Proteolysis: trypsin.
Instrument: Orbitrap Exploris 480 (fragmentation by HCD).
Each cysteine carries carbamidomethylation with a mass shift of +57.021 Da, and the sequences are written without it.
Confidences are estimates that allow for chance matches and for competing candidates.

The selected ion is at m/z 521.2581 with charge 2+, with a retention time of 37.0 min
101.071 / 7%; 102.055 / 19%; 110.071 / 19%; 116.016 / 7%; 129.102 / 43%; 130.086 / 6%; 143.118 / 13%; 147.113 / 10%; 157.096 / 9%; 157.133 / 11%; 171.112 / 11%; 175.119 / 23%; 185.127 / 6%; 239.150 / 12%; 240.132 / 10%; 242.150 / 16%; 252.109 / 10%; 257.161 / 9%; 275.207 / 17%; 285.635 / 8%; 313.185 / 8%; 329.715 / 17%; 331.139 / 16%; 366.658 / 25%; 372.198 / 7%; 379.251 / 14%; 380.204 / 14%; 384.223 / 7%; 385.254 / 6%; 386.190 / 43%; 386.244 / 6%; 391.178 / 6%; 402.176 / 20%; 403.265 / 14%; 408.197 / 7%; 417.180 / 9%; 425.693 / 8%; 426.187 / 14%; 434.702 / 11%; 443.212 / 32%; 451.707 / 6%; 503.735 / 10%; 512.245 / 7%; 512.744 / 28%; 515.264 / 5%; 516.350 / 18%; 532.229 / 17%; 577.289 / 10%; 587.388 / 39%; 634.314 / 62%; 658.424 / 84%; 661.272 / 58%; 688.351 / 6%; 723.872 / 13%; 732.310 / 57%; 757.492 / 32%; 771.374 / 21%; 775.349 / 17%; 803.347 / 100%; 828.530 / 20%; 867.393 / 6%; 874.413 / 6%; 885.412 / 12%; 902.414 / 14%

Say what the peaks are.
634.31 y6; 386.19 y7++; 129.10 a2; 443.21 y8++; 512.74 parent-NH3++; 175.12 y1; 771.37 y7; 110.07 immonium H; 380.20 a4; 885.41 y8; 434.70 y8-NH3++; 577.29 y5; 157.10 b2; 425.69 b9-NH3++; 408.20 b4; 512.25 parent-H2O++; 867.39 b9; 391.18 b4-NH3

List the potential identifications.
- GVNHGSLSDR	99%

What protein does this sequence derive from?
4-hydroxy-3-methylbut-2-en-1-yl diphosphate synthase (flavodoxin) (ispG, Q8A4T0, Bacteroides thetaiotaomicron), residues 160 to 169; it is shared, with other genes numbering 3.

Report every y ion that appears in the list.
y1, y5, y6, y7 and y8.